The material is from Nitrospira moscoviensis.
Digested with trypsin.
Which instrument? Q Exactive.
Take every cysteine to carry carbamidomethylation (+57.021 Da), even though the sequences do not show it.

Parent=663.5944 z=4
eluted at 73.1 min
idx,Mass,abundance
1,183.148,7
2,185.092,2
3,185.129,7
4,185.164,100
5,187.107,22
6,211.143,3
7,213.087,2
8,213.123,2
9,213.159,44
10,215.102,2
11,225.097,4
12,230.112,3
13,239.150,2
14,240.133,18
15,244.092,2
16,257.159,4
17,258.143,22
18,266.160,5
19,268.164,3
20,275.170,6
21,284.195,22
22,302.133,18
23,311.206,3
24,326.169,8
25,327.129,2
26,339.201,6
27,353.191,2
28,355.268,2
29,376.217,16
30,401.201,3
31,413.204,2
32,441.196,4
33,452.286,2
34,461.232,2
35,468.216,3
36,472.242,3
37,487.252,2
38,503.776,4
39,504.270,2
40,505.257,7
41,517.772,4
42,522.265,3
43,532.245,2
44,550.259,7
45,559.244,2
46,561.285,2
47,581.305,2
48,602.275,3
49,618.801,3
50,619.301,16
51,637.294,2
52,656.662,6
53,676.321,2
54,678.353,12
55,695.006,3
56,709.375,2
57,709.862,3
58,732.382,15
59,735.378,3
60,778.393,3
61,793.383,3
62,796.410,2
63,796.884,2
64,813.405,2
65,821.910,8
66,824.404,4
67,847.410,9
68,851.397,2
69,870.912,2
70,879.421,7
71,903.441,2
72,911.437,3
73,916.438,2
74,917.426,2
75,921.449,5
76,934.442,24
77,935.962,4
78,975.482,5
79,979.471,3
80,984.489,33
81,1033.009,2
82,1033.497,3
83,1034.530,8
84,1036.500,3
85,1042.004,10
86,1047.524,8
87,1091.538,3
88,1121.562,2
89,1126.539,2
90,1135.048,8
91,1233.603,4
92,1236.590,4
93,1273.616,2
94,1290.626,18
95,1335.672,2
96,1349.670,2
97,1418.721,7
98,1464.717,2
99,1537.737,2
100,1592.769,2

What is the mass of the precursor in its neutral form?
Applying (m/z − 1.00728) × 4 yields 2650.348 Da.

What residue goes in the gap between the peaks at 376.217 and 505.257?
Gap 129.040: glutamate (E), residue mass 129.043.

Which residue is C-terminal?
Lysine, symbol K.

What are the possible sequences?
VIAVSVDPLDSHKGWISDINETQK - 0.99

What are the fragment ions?
ion	m/z
a2	185.164
b2	213.159
y17++	984.489
y8	934.442
VS internal	187.107
y2-NH3	258.143
b3	284.195
y11	1290.626
SVD internal	302.133
y5	619.301
y3	376.217
y6	732.382
b19+++	678.353
y18++	1042.004
y7	847.410
y20++	1135.048
y9	1047.524
DPL internal	326.169
y14++	821.910
y15++	879.421
y4	505.257
IA internal	185.129
y12	1418.721
PLDSH internal	550.259
PL-CO internal	183.148
y17+++	656.662
y2	275.170
y17-H2O++	975.482
HK internal	266.160
y2-H2O	257.159
SH internal	225.097
y10	1233.603
y16++	935.962
DPLD internal	441.196
y12++	709.862
y18-NH3++	1033.497
TQ internal	230.112
y19++	1091.538
y13++	778.393
DSHK internal	468.216
VSVD internal	401.201
PL internal	211.143
y18+++	695.006
y5-NH3	602.275
VD internal	215.102
SHK internal	353.191
DP internal	213.087
DP-CO internal	185.092
NE internal	244.092
y15-NH3++	870.912
y20-NH3++	1126.539
PLDS internal	413.204
y4-H2O	487.252
b5-H2O	452.286
y8-H2O	916.438

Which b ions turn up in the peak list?
b2, b3 and b19.

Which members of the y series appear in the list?
y2, y3, y4, y5, y6, y7, y8, y9, y10, y11, y12, y13, y14, y15, y16, y17, y18, y19 and y20.